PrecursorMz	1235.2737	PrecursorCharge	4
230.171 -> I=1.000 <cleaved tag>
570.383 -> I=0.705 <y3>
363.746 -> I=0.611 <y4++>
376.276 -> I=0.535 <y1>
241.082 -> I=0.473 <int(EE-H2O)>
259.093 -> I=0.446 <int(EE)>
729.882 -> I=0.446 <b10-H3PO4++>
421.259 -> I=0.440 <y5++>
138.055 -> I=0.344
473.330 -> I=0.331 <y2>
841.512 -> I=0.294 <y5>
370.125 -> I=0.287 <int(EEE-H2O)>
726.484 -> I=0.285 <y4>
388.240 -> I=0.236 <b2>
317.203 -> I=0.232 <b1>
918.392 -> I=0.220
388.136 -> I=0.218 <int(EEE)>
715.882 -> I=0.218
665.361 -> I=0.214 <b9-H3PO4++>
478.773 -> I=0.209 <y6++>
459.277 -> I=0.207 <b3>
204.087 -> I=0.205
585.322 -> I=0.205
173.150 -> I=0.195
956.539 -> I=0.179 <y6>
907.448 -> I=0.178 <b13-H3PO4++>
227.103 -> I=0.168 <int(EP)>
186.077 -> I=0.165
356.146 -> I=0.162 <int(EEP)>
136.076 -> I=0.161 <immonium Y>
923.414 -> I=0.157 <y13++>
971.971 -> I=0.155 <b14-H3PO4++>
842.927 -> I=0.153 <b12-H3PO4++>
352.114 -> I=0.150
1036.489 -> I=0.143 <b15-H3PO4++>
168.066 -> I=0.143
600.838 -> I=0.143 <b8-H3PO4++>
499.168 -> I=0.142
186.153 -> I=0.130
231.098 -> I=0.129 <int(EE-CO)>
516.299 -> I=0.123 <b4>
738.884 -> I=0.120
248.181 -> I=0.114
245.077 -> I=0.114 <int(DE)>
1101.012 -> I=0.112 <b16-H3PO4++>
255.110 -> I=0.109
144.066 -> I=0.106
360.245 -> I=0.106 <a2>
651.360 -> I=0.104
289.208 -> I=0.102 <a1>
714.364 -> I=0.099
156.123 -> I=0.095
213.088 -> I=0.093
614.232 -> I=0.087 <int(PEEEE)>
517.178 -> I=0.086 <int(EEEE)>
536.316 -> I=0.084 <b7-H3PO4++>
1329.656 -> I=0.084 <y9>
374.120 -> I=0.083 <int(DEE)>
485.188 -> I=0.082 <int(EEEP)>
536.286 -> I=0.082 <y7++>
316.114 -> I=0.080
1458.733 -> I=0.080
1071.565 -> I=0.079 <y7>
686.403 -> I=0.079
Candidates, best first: {"[TMT6plex]-SAAGS[Phospho]EK[TMT6plex]EEEPEEEEEEEEEYDEEEEEEDDDRPPK[TMT6plex]": 0.99}
PTMs: a TMT 6/10/11-plex tag on the N-terminus, phosphorylation on S5, a TMT 6/10/11-plex tag on K7 and a TMT 6/10/11-plex tag on K35 | Elemental formula: C191[13C]12H305N43[15N]3O94P | Precursor mass error: +2.1 ppm | Bond coverage: 13 of 34 | Protein match: Transcription elongation factor SPT5 (Supt5h, O55201) | Residues: 32-66 | Species: Mus musculus | Order not fixed by the main ion series: S5-D22

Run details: Sample from Mus musculus. The study examines signaling changes underlying beta-cell dysfunction in obese diabetic db/db mice and their recovery toward a normal phenotype when moved from a hyperglycemic to a euglycemic environment. Pancreatic islets from db/db and wild-type mice were profiled by TMT-based quantitative phosphoproteomics and sialylated N-glycopeptide proteomics. Sample conditions: strain: C57BL/6J; material: pancreatic islets.